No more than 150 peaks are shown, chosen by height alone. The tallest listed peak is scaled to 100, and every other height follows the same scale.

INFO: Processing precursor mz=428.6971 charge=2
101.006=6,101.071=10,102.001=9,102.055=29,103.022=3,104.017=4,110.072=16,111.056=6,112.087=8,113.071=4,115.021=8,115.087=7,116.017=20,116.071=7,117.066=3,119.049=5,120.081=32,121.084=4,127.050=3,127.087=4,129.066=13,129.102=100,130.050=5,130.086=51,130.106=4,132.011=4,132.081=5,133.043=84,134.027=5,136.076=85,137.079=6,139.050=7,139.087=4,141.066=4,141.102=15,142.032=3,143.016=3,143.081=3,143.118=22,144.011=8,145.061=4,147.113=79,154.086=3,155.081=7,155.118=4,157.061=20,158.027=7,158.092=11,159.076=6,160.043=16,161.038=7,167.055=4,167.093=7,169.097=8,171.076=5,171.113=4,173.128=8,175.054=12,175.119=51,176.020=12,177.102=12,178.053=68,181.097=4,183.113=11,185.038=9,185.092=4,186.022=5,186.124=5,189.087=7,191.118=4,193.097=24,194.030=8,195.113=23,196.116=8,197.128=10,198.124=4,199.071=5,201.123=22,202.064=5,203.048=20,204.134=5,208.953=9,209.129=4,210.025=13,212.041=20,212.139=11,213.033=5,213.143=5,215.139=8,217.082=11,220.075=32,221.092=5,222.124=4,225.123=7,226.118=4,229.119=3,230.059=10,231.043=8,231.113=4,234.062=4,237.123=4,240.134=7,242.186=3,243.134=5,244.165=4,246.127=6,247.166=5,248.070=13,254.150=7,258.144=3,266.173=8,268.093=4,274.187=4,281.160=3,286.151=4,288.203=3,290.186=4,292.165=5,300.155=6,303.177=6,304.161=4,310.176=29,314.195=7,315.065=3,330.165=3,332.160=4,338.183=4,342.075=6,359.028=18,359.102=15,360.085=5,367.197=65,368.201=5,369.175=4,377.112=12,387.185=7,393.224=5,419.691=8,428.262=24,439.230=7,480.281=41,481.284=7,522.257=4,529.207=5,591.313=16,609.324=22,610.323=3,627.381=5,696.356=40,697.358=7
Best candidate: C(+57.02)SELGYK (near certain)
Modified residues: carbamidomethylation on C1
Precursor error: -0.0 ppm
Share of listed intensity explained: 44%
Measured neutral mass: 855.380 Da
Stretches of unproven order: none
Peak annotations: 102.055: E immonium; 129.102: y1-H2O; 130.086: y1-NH3; 130.106: y1-H2O iso1; 133.043: a1; 136.076: Y immonium; 137.079: Y immonium iso1; 147.113: y1; 220.075: a2; 230.059: b2-H2O; 248.070: b2; 292.165: y2-H2O; 300.155: ELG internal; 310.176: y2; 330.165: SEL internal; 359.102: b3-H2O; 367.197: y3; 368.201: y3 iso1; 377.112: b3; 387.185: SELG internal; 419.691: prec-H2O 2+; 480.281: y4; 481.284: y4 iso1; 529.207: b5-H2O; 591.313: y5-H2O; 609.324: y5; 610.323: y5 iso1; 696.356: y6; 697.358: y6 iso1

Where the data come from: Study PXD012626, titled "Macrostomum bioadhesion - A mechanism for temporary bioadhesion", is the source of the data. Sample origin: Macrostomum lignano. Conditions of this sample: strain: DV1; material: adhesive footprints. Peptides were produced with trypsin as the protease. Data were collected with HCD fragmentation on Q Exactive.